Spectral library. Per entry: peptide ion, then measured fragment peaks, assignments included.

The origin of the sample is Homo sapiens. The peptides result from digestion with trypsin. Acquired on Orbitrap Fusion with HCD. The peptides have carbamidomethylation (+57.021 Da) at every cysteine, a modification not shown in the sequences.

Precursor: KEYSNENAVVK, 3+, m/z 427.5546
<peaks>
101.11,61 a1
102.06,608 imm. E
107.05,83
110.07,98
129.10,809 y1-H2O
130.05,56
130.09,454 y1-NH3
136.08,297 imm. Y
143.12,64 internal-AV-CO
147.11,999 y1
171.11,152 internal-AV
171.15,85
175.12,65
183.15,48
186.09,90 internal-NA
202.08,49 internal-SN
223.11,58
226.08,86 internal-NE-H2O
228.17,104 y2-H2O
240.14,283 b2-H2O
244.09,49 internal-NE
246.18,962 y2
248.64,48
258.15,108 b2
285.16,217 internal-NAV
319.68,67
323.10,58
326.64,147
345.25,334 y3
349.12,49
351.17,91
379.16,49
403.20,109 b3-H2O
404.19,58 b3-NH3
410.13,83
414.20,48 internal-ENAV
416.29,482 y4
419.67,65
421.21,408 b3
429.17,62 internal-NENA
436.15,90
478.21,114
487.22,104
490.23,257 b4-H2O
494.19,49 internal-EYSN
508.24,216 b4
513.31,110 y5-NH3
525.27,57
530.33,370 y5
587.25,155
604.27,51 b5-H2O
605.26,267 b5-NH3
622.28,177 b5
638.35,59
642.35,70 y6-NH3
659.38,135 y6
716.30,50
734.30,115 b6-NH3
751.33,143 b6
831.32,66
848.35,79 b7-NH3
865.38,60 b7
919.38,71 b8-NH3
936.41,47 b8
</peaks>
Posterior probability: 99%